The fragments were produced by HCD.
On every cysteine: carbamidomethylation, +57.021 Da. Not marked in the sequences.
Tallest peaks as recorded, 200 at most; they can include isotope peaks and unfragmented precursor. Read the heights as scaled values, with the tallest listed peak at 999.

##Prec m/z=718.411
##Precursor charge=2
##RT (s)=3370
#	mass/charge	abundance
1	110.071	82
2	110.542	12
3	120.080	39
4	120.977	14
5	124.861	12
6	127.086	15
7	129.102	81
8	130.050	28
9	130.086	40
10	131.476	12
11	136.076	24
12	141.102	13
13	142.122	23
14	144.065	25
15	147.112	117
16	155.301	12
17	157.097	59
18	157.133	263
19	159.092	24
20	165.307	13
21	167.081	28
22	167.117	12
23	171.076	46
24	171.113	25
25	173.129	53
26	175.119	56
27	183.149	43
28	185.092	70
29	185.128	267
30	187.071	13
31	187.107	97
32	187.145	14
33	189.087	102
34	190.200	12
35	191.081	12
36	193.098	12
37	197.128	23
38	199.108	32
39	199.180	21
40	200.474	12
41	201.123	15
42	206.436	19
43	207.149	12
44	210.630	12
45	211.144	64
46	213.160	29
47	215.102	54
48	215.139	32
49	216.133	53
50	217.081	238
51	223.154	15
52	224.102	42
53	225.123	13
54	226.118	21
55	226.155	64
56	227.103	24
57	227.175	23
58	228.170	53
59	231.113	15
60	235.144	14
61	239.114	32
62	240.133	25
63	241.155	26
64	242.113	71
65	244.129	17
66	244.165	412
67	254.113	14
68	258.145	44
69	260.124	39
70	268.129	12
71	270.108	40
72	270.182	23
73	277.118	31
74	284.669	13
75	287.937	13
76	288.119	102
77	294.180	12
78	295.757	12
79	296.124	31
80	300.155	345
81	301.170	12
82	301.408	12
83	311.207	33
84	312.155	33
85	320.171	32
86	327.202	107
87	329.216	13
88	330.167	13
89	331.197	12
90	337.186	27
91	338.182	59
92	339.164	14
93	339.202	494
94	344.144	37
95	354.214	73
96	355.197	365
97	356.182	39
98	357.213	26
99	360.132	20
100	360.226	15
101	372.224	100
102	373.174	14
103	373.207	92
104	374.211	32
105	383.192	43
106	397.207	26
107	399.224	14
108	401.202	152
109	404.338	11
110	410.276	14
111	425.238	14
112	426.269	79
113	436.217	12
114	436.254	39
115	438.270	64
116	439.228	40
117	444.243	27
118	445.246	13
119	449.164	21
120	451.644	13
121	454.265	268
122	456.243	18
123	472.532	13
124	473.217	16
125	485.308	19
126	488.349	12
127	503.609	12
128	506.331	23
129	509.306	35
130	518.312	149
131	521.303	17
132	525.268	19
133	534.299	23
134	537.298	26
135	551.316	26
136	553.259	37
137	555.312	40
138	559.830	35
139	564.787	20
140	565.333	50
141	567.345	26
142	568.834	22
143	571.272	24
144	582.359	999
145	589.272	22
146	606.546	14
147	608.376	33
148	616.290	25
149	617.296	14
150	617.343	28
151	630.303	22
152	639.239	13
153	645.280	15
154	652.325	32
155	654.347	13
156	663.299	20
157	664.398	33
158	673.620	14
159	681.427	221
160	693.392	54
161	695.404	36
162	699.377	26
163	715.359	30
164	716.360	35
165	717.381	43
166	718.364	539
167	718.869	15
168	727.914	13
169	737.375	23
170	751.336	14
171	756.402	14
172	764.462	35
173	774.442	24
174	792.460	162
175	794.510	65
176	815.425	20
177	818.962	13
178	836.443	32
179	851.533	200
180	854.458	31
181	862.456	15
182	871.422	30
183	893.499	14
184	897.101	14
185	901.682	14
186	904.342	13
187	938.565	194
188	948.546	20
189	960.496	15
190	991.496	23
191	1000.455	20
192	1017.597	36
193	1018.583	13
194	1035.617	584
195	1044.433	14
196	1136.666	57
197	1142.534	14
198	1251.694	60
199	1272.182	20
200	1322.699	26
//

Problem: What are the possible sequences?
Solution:
1. LADTPSGLVPLQPK: firm, 99%

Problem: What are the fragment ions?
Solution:
582.359 y5
1035.617 y10
339.202 internal-PLQ
244.165 y2
355.197 y3-NH3
300.155 b3
454.265 internal-PSGLV
185.128 b2
157.133 a2
217.081 internal-DT
681.427 y6
851.533 y8
938.565 y9
401.202 b4
518.312 y10^2+
147.112 y1
189.087 internal-DT-CO
288.119 internal-ADT
372.224 y3
373.207 a4
129.102 y1-H2O
426.269 y8^2+
354.214 y3-H2O
242.113 internal-PSG
185.092 internal-PS
794.510 y7
211.144 internal-PL
438.270 internal-VPLQ
226.155 y2-H2O
1251.694 y12
157.097 internal-PS-CO
1136.666 y11
565.333 y5-NH3
258.145 internal-SGL
383.192 b4-H2O
183.149 internal-PL-CO
224.102 internal-PSG-H2O
270.108 internal-ADT-H2O
130.086 y1-NH3
436.254 internal-PLQP
559.830 y11-H2O^2+
509.306 y10-H2O^2+
664.398 y6-NH3
836.443 b9-H2O
374.211 a4 isotope
199.108 internal-TP
854.458 b9
213.160 internal-LV
167.081 internal-PS-H2O
617.343 y12-H2O^2+
357.213 internal-SGLV
551.316 internal-PSGLVP
171.113 internal-GL
240.133 internal-SGL-H2O
737.375 b8-H2O
197.128 internal-VP
270.182 internal-GLV
568.834 y11^2+
226.118 internal-QP
485.308 y4
1018.583 y10-NH3
187.071 internal-AD
167.117 b2-H2O